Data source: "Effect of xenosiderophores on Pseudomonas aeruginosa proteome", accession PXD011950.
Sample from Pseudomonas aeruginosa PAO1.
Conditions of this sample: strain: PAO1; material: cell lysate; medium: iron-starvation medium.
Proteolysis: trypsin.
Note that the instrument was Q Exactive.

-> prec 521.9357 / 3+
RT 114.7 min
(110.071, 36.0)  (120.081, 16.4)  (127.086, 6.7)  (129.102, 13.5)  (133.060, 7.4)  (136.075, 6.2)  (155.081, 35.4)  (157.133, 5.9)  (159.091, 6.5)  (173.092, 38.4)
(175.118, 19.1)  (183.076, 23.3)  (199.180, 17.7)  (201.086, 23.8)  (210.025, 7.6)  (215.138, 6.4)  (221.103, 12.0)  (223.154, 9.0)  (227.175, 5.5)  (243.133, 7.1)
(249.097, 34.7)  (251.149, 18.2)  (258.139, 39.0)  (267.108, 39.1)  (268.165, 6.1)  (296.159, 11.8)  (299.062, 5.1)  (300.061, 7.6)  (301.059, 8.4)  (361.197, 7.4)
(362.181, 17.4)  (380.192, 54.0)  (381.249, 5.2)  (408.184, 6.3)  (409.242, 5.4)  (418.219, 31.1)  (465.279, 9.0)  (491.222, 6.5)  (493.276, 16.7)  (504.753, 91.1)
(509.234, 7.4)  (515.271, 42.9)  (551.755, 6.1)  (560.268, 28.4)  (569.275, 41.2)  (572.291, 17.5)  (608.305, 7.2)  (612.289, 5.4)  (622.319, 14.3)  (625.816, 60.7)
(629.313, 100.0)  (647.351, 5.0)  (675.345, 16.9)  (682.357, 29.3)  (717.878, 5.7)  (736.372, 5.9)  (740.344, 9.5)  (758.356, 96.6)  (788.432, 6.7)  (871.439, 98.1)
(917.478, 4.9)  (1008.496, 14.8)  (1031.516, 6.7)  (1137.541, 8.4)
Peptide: EALLEHLEGGPGWR
Estimated confidence: very strong
Not ruled out: nothing close
Mods: none
Theoretical neutral mass: 1562.7841 Da
Precursor mass error: +0.7 ppm
Explained intensity: 88%
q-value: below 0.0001
Organism: Pseudomonas aeruginosa
Stretches of unproven order: none
Fragment ions:
(110.071, 36.0)[imm H]  (120.081, 16.4)[?]  (127.086, 6.7)[int(GP-CO)]  (129.102, 13.5)[?]  (133.060, 7.4)[?]  (136.075, 6.2)[?]  (155.081, 35.4)[int(GP)]  (157.133, 5.9)[?]  (159.091, 6.5)[imm W]  (173.092, 38.4)[a2]
(175.118, 19.1)[y1]  (183.076, 23.3)[b2-H2O]  (199.180, 17.7)[int(LL-CO)]  (201.086, 23.8)[b2]  (210.025, 7.6)[?]  (215.138, 6.4)[int(LE-CO)]  (221.103, 12.0)[?]  (223.154, 9.0)[int(HL-CO)]  (227.175, 5.5)[int(LL)]  (243.133, 7.1)[int(LE)]
(249.097, 34.7)[int(EH-H2O)]  (251.149, 18.2)[int(HL)]  (258.139, 39.0)[y4²⁺]  (267.108, 39.1)[int(EH)]  (268.165, 6.1)[?]  (296.159, 11.8)[b3-H2O]  (299.062, 5.1)[?]  (300.061, 7.6)[?]  (301.059, 8.4)[?]  (361.197, 7.4)[y2]
(362.181, 17.4)[int(LEH-H2O)]  (380.192, 54.0)[int(LEH)]  (381.249, 5.2)[?]  (408.184, 6.3)[?]  (409.242, 5.4)[b4-H2O]  (418.219, 31.1)[y3]  (465.279, 9.0)[?]  (491.222, 6.5)[?]  (493.276, 16.7)[int(LLEH)]  (504.753, 91.1)[y9²⁺]
(509.234, 7.4)[int(EHLE)]  (515.271, 42.9)[y4]  (551.755, 6.1)[?]  (560.268, 28.4)[y10-H2O²⁺]  (569.275, 41.2)[y10²⁺]  (572.291, 17.5)[y5]  (608.305, 7.2)[?]  (612.289, 5.4)[y6-NH3]  (622.319, 14.3)[?]  (625.816, 60.7)[y11²⁺]
(629.313, 100.0)[y6]  (647.351, 5.0)[?]  (675.345, 16.9)[b6-H2O]  (682.357, 29.3)[y12²⁺]  (717.878, 5.7)[y13²⁺]  (736.372, 5.9)[?]  (740.344, 9.5)[y7-H2O]  (758.356, 96.6)[y7]  (788.432, 6.7)[b7-H2O]  (871.439, 98.1)[y8]
(917.478, 4.9)[b8-H2O]  (1008.496, 14.8)[y9]  (1031.516, 6.7)[b10-H2O]  (1137.541, 8.4)[y10]